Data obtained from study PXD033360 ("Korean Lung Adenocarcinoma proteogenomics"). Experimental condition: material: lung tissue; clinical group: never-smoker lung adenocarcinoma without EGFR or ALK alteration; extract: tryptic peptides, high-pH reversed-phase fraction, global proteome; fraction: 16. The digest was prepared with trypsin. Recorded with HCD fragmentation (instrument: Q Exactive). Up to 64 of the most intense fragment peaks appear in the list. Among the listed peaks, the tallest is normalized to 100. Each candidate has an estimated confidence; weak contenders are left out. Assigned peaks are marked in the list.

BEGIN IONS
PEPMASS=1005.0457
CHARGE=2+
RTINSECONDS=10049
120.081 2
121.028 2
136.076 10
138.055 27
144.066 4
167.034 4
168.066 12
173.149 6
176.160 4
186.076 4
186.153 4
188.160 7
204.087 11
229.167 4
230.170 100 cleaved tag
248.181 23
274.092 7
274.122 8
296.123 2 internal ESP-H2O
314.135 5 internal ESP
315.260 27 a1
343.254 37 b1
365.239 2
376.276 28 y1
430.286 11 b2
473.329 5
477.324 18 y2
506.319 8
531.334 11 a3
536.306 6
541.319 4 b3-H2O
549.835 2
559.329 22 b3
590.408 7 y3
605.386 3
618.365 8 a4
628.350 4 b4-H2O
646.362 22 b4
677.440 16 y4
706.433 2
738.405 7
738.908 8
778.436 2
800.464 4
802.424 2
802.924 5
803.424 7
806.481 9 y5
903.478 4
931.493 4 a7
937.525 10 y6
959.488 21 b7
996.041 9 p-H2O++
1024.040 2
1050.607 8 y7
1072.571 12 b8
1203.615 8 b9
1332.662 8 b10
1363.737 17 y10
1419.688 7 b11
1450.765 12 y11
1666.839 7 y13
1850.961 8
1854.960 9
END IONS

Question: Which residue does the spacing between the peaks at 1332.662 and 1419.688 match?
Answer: The gap equals 87.026 and corresponds to serine (S), which has a residue mass of 87.032.

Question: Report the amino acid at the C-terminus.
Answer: Lysine, K.

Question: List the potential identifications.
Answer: (+229.16)-ISESPSEIMESLTK(+229.16)
Probability: 0.99
Not ruled out: nothing close

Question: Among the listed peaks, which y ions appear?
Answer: y1, y2, y3, y4, y5, y6, y7, y10, y11 and y13.